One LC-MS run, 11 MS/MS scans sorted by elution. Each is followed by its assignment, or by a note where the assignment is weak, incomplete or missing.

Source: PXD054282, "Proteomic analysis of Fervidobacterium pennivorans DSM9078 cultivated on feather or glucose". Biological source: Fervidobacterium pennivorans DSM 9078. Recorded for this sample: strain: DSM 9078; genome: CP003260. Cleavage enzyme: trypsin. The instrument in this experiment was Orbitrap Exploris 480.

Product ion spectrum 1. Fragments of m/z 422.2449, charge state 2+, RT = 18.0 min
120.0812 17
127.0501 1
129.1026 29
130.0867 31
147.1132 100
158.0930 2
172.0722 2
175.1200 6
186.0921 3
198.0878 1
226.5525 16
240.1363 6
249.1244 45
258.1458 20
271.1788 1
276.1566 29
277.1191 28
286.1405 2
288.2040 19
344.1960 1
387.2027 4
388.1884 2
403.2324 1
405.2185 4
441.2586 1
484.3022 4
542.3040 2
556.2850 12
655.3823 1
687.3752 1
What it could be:
- GNIRDLR (prob. 90%)
Modified residues: none
Theoretical neutral mass: 842.4722 Da
Share of listed intensity explained: 12%
Cleavages seen: 4 of 6
From protein: Biotin transporter (Ferpe_0887, H9UBV6)
Organism: Fervidobacterium pennivorans
Precursor neutral mass: 842.475 Da
Residues the ladder does not order: G1-N2, I3-R4
Annotated peaks: 288.2040 (y2); 556.2850 (b5); 175.1200 (y1); 172.0722 (b2); 542.3040 (y4-NH3); 158.0930 (y1-NH3); 271.1788 (y2-NH3); 441.2586 (b4); 403.2324 (y3)

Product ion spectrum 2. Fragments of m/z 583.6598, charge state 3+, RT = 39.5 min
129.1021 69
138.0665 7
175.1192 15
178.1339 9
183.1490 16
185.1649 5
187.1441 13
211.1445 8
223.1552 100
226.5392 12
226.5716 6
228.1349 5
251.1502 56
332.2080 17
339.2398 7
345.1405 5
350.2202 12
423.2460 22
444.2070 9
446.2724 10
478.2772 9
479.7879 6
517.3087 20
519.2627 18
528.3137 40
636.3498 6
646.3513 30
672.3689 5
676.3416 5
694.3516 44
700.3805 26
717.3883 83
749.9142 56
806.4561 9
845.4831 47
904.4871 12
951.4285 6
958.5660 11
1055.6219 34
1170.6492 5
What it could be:
- HIVGATDPLKAEAGTIR (prob. 99%)
Modified residues: none
Theoretical neutral mass: 1747.9581 Da
Share of listed intensity explained: 82%
Cleavages seen: 13 of 16
From protein: Nucleoside diphosphate kinase (ndk, H9UCK0)
Organism: Fervidobacterium pennivorans
Precursor neutral mass: 1747.958 Da
Residues the ladder does not order: G4-A5, G14-I16
Annotated peaks: 223.1552 (a2); 717.3883 (y7); 749.9142 (y15²⁺); 251.1502 (b2); 845.4831 (y8); 694.3516 (b7); 528.3137 (y10²⁺); 1055.6219 (y10); 646.3513 (y6); 700.3805 (y14²⁺); 423.2460 (y8²⁺); 517.3087 (y5); 332.2080 (b3-H2O); 183.1490 (internal PL-CO); 175.1192 (y1); 904.4871 (b9); 350.2202 (b3); 958.5660 (y9); 446.2724 (y4); 806.4561 (y16²⁺); 478.2772 (b5); 211.1445 (internal PL); 339.2398 (internal PLK); 636.3498 (y12²⁺); 479.7879 (y9²⁺); 676.3416 (b7-H2O); 1170.6492 (y11); 345.1405 (internal GATD); 228.1349 (internal VGA)

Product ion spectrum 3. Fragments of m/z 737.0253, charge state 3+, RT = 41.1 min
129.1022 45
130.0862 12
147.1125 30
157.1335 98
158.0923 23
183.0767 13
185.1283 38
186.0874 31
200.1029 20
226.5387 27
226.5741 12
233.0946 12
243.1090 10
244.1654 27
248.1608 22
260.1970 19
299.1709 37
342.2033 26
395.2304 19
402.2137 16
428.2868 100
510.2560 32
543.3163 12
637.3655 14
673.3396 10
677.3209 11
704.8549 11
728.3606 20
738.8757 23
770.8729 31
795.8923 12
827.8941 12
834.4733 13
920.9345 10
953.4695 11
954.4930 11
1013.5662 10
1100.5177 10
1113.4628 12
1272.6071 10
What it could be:
- AINAGQNPTM(+15.99)M(+15.99)DVYKDPALK (prob. 90%)
Modified residues: oxidation on M10 and oxidation on M11
Theoretical neutral mass: 2208.0555 Da
Share of listed intensity explained: 60%
Cleavages seen: 9 of 19
From protein: Carbohydrate ABC transporter substrate-binding protein, CUT1 family (Ferpe_0504, H9UAU9)
Organism: Fervidobacterium pennivorans
Precursor neutral mass: 2208.054 Da
Residues the ladder does not order: A1-I2, A4-Q6, P8-V13, Y14-K15, P17-A18
Annotated peaks: 428.2868 (y4); 157.1335 (a2); 129.1022 (y1-H2O); 185.1283 (b2); 299.1709 (b3); 186.0874 (internal NA); 770.8729 (y13²⁺); 147.1125 (y1); 158.0923 (internal NA-CO); 738.8757 (y13-CH4SO²⁺); 260.1970 (y2); 834.4733 (y7); 827.8941 (y14²⁺); 130.0862 (y1-NH3); 795.8923 (y14-CH4SO²⁺); 543.3163 (y5); 243.1090 (internal QN)

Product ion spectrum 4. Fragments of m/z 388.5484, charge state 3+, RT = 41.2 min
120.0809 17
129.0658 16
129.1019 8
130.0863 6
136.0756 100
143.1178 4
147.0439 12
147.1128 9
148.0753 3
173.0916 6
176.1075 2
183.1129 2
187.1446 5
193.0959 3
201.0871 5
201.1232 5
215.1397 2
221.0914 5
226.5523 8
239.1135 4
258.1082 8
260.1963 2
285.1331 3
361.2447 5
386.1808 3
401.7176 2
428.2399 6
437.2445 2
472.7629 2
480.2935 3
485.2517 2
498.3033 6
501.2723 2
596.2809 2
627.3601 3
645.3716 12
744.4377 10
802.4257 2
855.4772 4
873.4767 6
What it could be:
- FTLSPDKIDK (prob. 60%)
Precursor neutral mass: 1162.623 Da
Annotated peaks: 120.0809 (immonium F); 147.1128 (y1); 129.1019 (y1-H2O); 130.0863 (y1-NH3); 802.4257 (y7); 401.7176 (y7²⁺)
Probable co-eluting peptide: YGAEVFHTLK, 3+, precursor 388.87. Ions: 221.0914 (b2); 260.1963 (y2); 361.2447 (y3); 498.3033 (y4); 645.3716 (y5); 744.4377 (y6); 873.4767 (y7)

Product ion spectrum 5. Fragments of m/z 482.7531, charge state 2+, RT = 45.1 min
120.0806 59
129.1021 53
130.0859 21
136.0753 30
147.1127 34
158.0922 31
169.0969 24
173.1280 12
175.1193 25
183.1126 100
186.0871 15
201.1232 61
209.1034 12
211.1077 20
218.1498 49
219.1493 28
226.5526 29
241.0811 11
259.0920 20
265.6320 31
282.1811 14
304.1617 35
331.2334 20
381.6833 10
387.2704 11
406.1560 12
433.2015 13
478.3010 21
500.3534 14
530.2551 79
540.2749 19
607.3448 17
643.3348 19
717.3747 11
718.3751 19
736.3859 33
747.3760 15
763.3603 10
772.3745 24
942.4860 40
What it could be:
- EVEEFLAK (prob. 99%)
Modified residues: none
Theoretical neutral mass: 963.4913 Da
Share of listed intensity explained: 37%
Cleavages seen: 6 of 7
From protein: Leucine--tRNA ligase (leuS, H9U9L7)
Organism: Fervidobacterium pennivorans
Precursor neutral mass: 963.492 Da
Residues the ladder does not order: E1-V2
Annotated peaks: 201.1232 (a2); 120.0806 (immonium F); 129.1021 (y1-H2O); 218.1498 (y2); 147.1127 (y1); 736.3859 (y6); 478.3010 (y4); 130.0859 (y1-NH3); 331.2334 (y3); 211.1077 (b2-H2O); 718.3751 (y6-H2O); 607.3448 (y5)

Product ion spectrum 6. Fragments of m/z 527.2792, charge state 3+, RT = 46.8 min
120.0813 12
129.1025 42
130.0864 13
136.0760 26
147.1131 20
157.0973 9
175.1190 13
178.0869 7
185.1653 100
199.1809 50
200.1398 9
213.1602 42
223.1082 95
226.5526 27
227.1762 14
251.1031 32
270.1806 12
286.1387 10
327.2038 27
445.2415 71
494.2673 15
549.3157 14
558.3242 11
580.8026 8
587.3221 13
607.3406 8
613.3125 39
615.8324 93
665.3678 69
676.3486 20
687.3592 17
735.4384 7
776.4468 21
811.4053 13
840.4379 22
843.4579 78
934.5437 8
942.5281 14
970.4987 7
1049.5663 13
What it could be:
- SYVGSVTNRLEGAAR (prob. 90%)
Modified residues: none
Theoretical neutral mass: 1578.8114 Da
Share of listed intensity explained: 32%
Cleavages seen: 5 of 14
From protein: Flagellin (Ferpe_1847, H9UEF4)
Organism: Fervidobacterium pennivorans
Precursor neutral mass: 1578.816 Da
Residues the ladder does not order: S1-Y2, S5-V6, T7-A14
Annotated peaks: 223.1082 (a2); 615.8324 (y12²⁺); 665.3678 (y13²⁺); 251.1031 (b2); 136.0760 (immonium Y); 494.2673 (y9²⁺); 587.3221 (y11²⁺); 175.1190 (y1)

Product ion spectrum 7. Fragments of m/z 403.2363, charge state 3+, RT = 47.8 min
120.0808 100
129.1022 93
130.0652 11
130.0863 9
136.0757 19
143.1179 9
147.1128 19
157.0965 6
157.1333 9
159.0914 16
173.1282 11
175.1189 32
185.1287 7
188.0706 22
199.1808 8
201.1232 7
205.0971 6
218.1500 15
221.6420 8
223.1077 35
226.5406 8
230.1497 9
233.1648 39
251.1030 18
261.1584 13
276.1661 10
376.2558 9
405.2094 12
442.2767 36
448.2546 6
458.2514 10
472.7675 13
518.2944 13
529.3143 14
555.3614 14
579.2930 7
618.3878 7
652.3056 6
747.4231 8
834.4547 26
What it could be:
- FILSEEITKK (prob. 99%)
Modified residues: none
Theoretical neutral mass: 1206.6860 Da
Share of listed intensity explained: 45%
Cleavages seen: 6 of 9
From protein: Reverse gyrase (rgy, H9UDK4)
Organism: Fervidobacterium pennivorans
Precursor neutral mass: 1206.687 Da
Residues the ladder does not order: F1-I2, E6-I7, T8-K9
Annotated peaks: 120.0808 (immonium F); 129.1022 (y1-H2O); 233.1648 (a2); 834.4547 (y7); 147.1128 (y1); 261.1584 (b2); 130.0863 (y1-NH3); 376.2558 (y3); 747.4231 (y6); 618.3878 (y5)

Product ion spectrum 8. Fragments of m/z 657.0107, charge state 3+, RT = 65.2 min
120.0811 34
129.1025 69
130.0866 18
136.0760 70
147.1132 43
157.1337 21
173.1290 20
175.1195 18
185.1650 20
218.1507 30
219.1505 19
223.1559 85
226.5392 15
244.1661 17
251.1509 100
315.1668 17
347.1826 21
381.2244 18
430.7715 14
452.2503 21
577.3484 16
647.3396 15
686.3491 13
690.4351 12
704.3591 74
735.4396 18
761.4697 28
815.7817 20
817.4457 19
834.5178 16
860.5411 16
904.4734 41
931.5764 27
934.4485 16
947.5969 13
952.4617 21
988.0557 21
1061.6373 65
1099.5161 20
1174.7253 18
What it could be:
- TKIETDYTISIGTIEER (prob. 90%)
Modified residues: none
Theoretical neutral mass: 1968.0052 Da
Share of listed intensity explained: 26%
Cleavages seen: 6 of 16
From protein: Dipeptide epimerase (Ferpe_2005, H9UEW0)
Organism: Fervidobacterium pennivorans
Precursor neutral mass: 1968.010 Da
Residues the ladder does not order: T1-T8, T13-E16
Annotated peaks: 704.3591 (y6); 136.0760 (immonium Y); 904.4734 (y8); 952.4617 (b8); 817.4457 (y7); 175.1195 (y1); 315.1668 (y5-H2O²⁺); 934.4485 (b8-H2O); 647.3396 (y5); 686.3491 (y6-H2O)

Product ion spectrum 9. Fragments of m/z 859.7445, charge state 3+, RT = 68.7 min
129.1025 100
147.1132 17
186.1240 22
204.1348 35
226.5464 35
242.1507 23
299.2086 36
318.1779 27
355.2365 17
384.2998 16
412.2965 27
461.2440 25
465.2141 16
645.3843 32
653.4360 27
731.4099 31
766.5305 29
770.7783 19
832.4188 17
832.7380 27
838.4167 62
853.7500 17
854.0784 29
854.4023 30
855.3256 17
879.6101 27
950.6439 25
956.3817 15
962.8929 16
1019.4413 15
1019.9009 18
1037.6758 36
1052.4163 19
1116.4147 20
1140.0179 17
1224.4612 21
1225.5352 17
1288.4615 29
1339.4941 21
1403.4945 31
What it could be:
- KGILQLLLASHDGDC(+57.02)TTC(+57.02)EM(+15.99)NGK (prob. 99%)
Modified residues: carbamidomethylation on C15, carbamidomethylation on C18 and oxidation on M20
Theoretical neutral mass: 2576.2033 Da
Share of listed intensity explained: 75%
Cleavages seen: 16 of 22
From protein: Hydrogenase, Fe-only (Ferpe_0862, H9UBT3)
Organism: Fervidobacterium pennivorans
Precursor neutral mass: 2576.212 Da
Residues the ladder does not order: K1-G2, G13-D14, T16-E19
Annotated peaks: 129.1025 (y1-H2O); 838.4167 (precursor-CH4SO³⁺); 1037.6758 (b10); 299.2086 (b3); 204.1348 (y2); 645.3843 (b12²⁺); 1403.4945 (y12); 731.4099 (b14²⁺); 1288.4615 (y11); 318.1779 (y3); 412.2965 (b4); 653.4360 (b6); 879.6101 (b8); 950.6439 (b9); 242.1507 (internal LQ); 186.1240 (b2); 1224.4612 (y11-CH4SO); 1339.4941 (y12-CH4SO); 1116.4147 (y9); 1052.4163 (y9-CH4SO); 770.7783 (y13²⁺); 147.1132 (y1); 1140.0179 (y20²⁺); 355.2365 (internal ILQ); 962.8929 (y17²⁺); 465.2141 (y4); 384.2998 (a4); 1019.4413 (y18²⁺); 956.3817 (y8)

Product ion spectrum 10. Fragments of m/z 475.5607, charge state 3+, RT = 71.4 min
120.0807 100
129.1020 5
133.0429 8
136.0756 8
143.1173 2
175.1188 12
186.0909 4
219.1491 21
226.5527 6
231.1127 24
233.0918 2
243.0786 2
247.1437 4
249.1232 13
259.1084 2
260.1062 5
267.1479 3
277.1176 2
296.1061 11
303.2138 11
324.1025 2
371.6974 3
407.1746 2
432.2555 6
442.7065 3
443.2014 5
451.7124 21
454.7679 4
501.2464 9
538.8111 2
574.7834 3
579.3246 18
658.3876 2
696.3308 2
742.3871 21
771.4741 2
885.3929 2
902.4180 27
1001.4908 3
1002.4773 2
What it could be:
- EFFVC(+57.02)YFEKR (prob. 99%)
Modified residues: carbamidomethylation on C5
Theoretical neutral mass: 1423.6595 Da
Share of listed intensity explained: 84%
Cleavages seen: 8 of 9
From protein: TIGR00153 family protein (Ferpe_1754, H9UE64)
Organism: Fervidobacterium pennivorans
Precursor neutral mass: 1423.660 Da
Residues the ladder does not order: E1-F2
Annotated peaks: 120.0807 (immonium F); 902.4180 (y6); 742.3871 (y5); 219.1491 (internal FV-CO); 451.7124 (y6²⁺); 579.3246 (y4); 249.1232 (a2); 175.1188 (y1); 303.2138 (y2); 296.1061 (internal C(+57.02)Y-CO); 501.2464 (y7²⁺); 133.0429 (immonium C(cam)); 136.0756 (immonium Y); 432.2555 (y3); 443.2014 (y6-NH3²⁺); 260.1062 (internal VC(+57.02)); 247.1437 (internal FV); 371.6974 (y5²⁺); 1001.4908 (y7); 442.7065 (y6-H2O²⁺); 574.7834 (y8²⁺); 407.1746 (internal FVC(+57.02)); 324.1025 (internal C(+57.02)Y); 885.3929 (y6-NH3); 277.1176 (b2); 259.1084 (b2-H2O)

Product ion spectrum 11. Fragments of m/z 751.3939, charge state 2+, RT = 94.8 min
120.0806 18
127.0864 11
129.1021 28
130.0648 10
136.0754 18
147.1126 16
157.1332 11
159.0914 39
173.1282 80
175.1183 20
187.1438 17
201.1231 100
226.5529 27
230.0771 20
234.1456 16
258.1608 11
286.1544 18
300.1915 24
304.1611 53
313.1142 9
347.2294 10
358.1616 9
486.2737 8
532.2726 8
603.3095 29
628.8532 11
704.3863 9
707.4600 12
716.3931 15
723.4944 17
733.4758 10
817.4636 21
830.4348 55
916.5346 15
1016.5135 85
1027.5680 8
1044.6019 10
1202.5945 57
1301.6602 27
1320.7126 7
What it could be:
- TVVWWNIALDER (prob. 99%)
Modified residues: none
Theoretical neutral mass: 1500.7725 Da
Share of listed intensity explained: 65%
Cleavages seen: 9 of 11
From protein: O-glycosyl hydrolase (Ferpe_0453, H9UAQ0)
Organism: Fervidobacterium pennivorans
Precursor neutral mass: 1500.773 Da
Residues the ladder does not order: T1-V2, L9-D10
Annotated peaks: 201.1231 (b2); 1016.5135 (y8); 173.1282 (a2); 1202.5945 (y9); 830.4348 (y7); 304.1611 (y2); 159.0914 (immonium W); 603.3095 (y5); 1301.6602 (y10); 300.1915 (b3); 175.1183 (y1); 286.1544 (y2-H2O); 716.3931 (y6); 358.1616 (internal LDE); 486.2737 (b4); 532.2726 (y4)